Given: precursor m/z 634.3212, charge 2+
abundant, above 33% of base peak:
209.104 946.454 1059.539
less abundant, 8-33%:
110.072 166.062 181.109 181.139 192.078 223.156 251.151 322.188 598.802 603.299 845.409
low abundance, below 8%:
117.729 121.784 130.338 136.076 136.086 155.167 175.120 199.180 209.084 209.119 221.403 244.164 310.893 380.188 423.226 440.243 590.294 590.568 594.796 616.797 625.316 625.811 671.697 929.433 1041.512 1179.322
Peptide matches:
1) AHLTNQYMQR[+6.0201], very strong
Mods: a heavy SILAC label on R10; Calculated monoisotopic mass: 1266.6235 Da; Mass error: +3.5 ppm; Intensity explained: 78%; Cleavages seen: 7 of 9; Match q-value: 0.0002
Fragment ions:
m/z 110.072: H immonium
m/z 136.076: Y immonium
m/z 181.109: a2
m/z 181.139: y1
m/z 209.104: b2
m/z 223.156: internal HL-CO
m/z 251.151: internal HL
m/z 322.188: b3
m/z 440.243: y3
m/z 590.294: y9-NH3++
m/z 598.802: y9++
m/z 603.299: y4
m/z 625.316: precursor-H2O++
m/z 625.811: precursor-NH3++
m/z 845.409: y6
m/z 929.433: y7-NH3
m/z 946.454: y7
m/z 1059.539: y8

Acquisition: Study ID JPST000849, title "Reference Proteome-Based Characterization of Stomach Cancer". Taxonomy: Homo sapiens. Quantitative proteomic characterization of stomach (gastric) cancer cell lines using a SILAC-labelled reference proteome as an internal standard. Several gastric cancer cell lines (SNU-1, SNU-5, SNU-16, MKN-45, MKN-74) were analysed with replicates and peptide fractionation. Sample details: strain: SNU-16; material: cells; health: stomach cancer; fraction: fraction 6. Protein digestion was performed with trypsin. Instrument used: Q Exactive. Fragmentation used: HCD.